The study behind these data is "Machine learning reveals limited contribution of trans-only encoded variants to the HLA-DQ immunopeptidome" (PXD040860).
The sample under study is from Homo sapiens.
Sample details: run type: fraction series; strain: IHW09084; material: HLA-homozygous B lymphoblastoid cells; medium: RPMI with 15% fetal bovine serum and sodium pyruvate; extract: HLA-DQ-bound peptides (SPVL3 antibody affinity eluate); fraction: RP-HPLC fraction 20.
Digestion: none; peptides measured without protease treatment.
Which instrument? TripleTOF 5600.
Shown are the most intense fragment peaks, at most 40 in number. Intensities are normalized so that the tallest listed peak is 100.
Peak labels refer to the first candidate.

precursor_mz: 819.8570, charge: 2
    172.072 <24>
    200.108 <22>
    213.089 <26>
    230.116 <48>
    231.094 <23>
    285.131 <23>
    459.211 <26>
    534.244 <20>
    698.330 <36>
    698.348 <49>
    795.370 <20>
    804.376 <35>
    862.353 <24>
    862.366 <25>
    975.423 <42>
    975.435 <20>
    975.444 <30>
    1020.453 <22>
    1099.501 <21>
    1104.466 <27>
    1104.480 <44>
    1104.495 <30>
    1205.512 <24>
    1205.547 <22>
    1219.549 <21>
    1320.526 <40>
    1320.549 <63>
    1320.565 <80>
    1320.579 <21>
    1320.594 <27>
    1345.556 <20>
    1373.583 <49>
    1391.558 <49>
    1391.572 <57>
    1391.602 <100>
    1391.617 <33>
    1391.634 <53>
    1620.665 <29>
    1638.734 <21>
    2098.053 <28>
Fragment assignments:
ion	m/z
b2	172.07
b8	862.35
b9	975.44
b10	1104.48
b11	1205.51
b12	1320.55
b13	1391.57
y2-H2O	230.12
y2-NH3	231.09
y12-H2O	1320.58
b13-H2O	1373.58
internal-IETD	459.21
Match: GNEGGYFHIETDAQT - 99%
Share of listed intensity explained: 31%
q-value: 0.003
Neutral mass: 1637.699 Da